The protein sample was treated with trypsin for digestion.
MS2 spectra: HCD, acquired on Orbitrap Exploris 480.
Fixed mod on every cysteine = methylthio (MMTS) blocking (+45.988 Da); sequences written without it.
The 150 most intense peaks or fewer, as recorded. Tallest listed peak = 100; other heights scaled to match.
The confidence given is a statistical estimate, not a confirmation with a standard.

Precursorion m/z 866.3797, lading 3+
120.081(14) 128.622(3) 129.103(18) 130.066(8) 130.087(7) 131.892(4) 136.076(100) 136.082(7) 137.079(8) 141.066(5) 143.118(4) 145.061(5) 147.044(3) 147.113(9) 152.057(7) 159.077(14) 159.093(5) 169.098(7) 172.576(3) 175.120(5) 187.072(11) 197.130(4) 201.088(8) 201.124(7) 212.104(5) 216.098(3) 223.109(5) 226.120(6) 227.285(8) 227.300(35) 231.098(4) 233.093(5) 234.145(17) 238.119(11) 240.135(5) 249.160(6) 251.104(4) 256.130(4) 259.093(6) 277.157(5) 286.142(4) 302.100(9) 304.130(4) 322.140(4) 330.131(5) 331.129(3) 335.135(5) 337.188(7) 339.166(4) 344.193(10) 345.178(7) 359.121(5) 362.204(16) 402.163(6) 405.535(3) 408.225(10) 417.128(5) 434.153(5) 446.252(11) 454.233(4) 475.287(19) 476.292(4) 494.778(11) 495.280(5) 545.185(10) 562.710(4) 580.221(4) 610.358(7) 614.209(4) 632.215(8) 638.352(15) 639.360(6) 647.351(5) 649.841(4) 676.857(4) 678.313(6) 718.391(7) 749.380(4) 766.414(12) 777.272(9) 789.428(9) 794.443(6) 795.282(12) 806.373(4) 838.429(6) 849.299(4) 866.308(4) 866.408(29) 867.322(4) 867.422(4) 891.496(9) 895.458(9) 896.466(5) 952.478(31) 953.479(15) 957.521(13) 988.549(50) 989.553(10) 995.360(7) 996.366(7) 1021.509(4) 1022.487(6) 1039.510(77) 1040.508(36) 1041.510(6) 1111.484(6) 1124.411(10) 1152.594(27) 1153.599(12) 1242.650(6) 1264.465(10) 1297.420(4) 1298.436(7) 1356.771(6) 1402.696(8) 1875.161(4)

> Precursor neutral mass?
The neutral mass is 2596.117 Da, from (m/z − 1.00728) × 3.

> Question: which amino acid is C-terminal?
Lysine [K].

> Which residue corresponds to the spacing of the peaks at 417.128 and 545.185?
The spacing of 128.057 matches glutamine (Q), whose residue mass is 128.059.

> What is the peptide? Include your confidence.
- DADDQSYAEEASYISGEQYLQSK (0.99)

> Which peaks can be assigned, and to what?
{"129.103": "y(1)-H2O", "130.087": "y(1)-NH3", "136.076": "imm Y", "137.079": "imm Y isotope", "145.061": "internal SG", "147.113": "y(1)", "159.077": "a(2)", "187.072": "b(2)", "201.088": "internal AE", "201.124": "internal IS", "216.098": "internal QS", "223.109": "internal SY-CO", "231.098": "internal EE-CO", "233.093": "internal SY-H2O", "234.145": "y(2)", "249.160": "internal YI-CO", "251.104": "internal SY", "259.093": "internal EE", "277.157": "internal YI", "302.100": "b(3)", "304.130": "internal SYA-H2O", "322.140": "internal SYA", "330.131": "internal AEE", "331.129": "internal DQS", "344.193": "y(3)-H2O", "345.178": "y(3)-NH3", "359.121": "internal DDQ", "362.204": "y(3)", "402.163": "internal SGEQ", "417.128": "b(4)", "475.287": "y(4)", "476.292": "y(4) isotope", "545.185": "b(5)", "614.209": "b(6)-H2O", "632.215": "b(6)", "638.352": "y(5)", "639.360": "y(5) isotope", "749.380": "y(6)-NH3", "766.414": "y(6)", "777.272": "b(7)-H2O", "795.282": "b(7)", "849.299": "b(8)-NH3", "895.458": "y(7)", "896.466": "y(7) isotope", "952.478": "y(8)", "953.479": "y(8) isotope", "995.360": "b(9)", "996.366": "b(9) isotope", "1021.509": "y(9)-H2O", "1022.487": "y(9)-NH3", "1039.510": "y(9)", "1040.508": "y(9) isotope", "1041.510": "y(9) 2nd isotope", "1124.411": "b(10)", "1152.594": "y(10)", "1153.599": "y(10) isotope", "1264.465": "b(12)-H2O", "1402.696": "y(12)"}

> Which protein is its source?
Protein kinase domain-containing protein (AN1_LOCUS6378, A0A654EQ67), residues 483 to 505; number of other genes with the same peptide: 4.

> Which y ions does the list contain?
y1, y2, y3, y4, y5, y6, y7, y8, y9, y10 and y12.